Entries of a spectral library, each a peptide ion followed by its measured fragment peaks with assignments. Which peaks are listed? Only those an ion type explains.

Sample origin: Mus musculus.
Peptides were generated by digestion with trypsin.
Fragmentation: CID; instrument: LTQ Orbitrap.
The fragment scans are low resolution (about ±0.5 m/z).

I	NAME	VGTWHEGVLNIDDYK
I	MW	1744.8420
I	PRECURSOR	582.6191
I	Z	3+
	310.11 -- 39 [y2]
	440.74 -- 28 [y7^2]
	481.36 -- 54 [b9-18^2 or y8-18^2]
	490.62 -- 17 [y8^2 or b9^2]
	518.96 -- 20 [y9^2]
	523.19 -- 16 [y4-17]
	540.36 -- 78 [y4]
	541.39 -- 24 [y4 isotope]
	547.65 -- 35 [b10^2]
	603.94 -- 21 [b11^2]
	653.37 -- 54 [y5]
	719.01 -- 23 [b13^2]
	767.03 -- 70 [y6 or b7]
	795.60 -- 100 [y13^2]
	823.89 -- 37 [y14^2]
	866.51 -- 19 [b8]
	880.48 -- 16 [y7]
How sure: 99%

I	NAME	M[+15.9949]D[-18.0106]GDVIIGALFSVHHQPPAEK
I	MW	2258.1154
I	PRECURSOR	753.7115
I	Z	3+
	302.22 -- 4 [b3]
	417.18 -- 24 [b4]
	488.20 -- 8 [a5]
	498.16 -- 5 [b5-18]
	516.16 -- 19 [b5]
	541.38 -- 3 [y5]
	629.12 -- 12 [b6]
	695.39 -- 12 [y12^2]
	730.69 -- 10 [y13^2]
	742.23 -- 6 [b7]
	815.92 -- 60 [y15^2]
	860.15 -- 3 [b16^2]
	872.53 -- 100 [y16^2]
	922.12 -- 14 [y17^2]
	979.63 -- 5 [y18^2]
	1056.58 -- 5 [y20^2]
	1217.63 -- 9 [b12]
	1218.55 -- 3 [b12 isotope]
How sure: 85%